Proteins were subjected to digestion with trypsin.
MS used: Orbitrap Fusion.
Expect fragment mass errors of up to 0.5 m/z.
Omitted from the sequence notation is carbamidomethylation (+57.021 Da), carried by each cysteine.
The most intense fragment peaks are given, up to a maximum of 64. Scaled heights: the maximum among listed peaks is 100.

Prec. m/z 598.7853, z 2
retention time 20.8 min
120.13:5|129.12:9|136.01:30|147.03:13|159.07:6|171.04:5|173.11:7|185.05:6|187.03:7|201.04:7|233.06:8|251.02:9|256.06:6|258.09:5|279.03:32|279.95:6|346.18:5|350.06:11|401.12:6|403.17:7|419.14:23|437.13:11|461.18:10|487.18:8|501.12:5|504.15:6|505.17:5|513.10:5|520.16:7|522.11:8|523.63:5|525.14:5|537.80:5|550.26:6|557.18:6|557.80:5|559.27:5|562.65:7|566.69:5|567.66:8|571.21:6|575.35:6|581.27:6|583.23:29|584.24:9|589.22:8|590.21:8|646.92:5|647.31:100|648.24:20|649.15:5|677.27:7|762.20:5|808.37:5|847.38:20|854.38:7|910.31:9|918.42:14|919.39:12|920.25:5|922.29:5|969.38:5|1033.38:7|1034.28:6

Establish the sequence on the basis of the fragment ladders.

Neutral mass 1195.556 Da (precursor m/z 598.7853, 2+).

y series | from C-terminus | start H2O + H+ (19.018):
y1 147.03: +128.01 = K/Q
y3 346.18: +199.15 = a gap that may be A + K/Q (this step gives no order)
y4 403.17: +56.99 = G
y6 647.31: +244.14 = a gap that may be D + E, or F + P, or L/I + M, or M(+15.99) + P (this step gives no order)
y8 847.38: +200.07 = a gap that may be A + E, or L/I + S, or T + V (this step gives no order)
y9 918.42: +71.04 = A
Delta (MH+ - last y): 278.14 = a gap that may be D + Y, or F + M, or M + M(+15.99) (this step gives no order)

b-ion series, N-terminus onward, starting at 1.007 (a proton):
b2 279.03: +278.02 = a gap that may be D + Y, or F + M, or M + M(+15.99) (this step gives no order)
b3 350.06: +71.03 = A
b4 437.13: +87.07 = S
b(n) 922.29: +485.16 = an unresolved gap
Step from the final b ion to the whole peptide (MH+ - H2O): 256.26 = a gap consistent with K/Q + K/Q

The complement of y 647.31 lies 113.13 from b 437.13: L/I
The complement of y 346.18 lies 70.90 from b 922.29: A
The complement of y 147.03 lies 128.25 from b 922.29: K/Q

Partial sequence: <278.02>ASL<244.14>GA(K/Q)(K/Q). L stands for leucine or isoleucine, which have the same mass.

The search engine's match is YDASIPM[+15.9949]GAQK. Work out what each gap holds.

278.02: YD, 278.090 by calculation
244.14: PM[+15.9949], 244.088 by calculation
Its calculated mass is 1195.554 Da, and the precursor gives 1195.556.

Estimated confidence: high
Fragment assignments:
129.12,y1-H2O
147.03,y1
251.02,a2
258.09,y2-NH3
279.03,b2
346.18,y3
350.06,b3
403.17,y4
419.14,b4-H2O
437.13,b4
647.31,y6
648.24,y6 13C
847.38,y8
918.42,y9
922.29,b9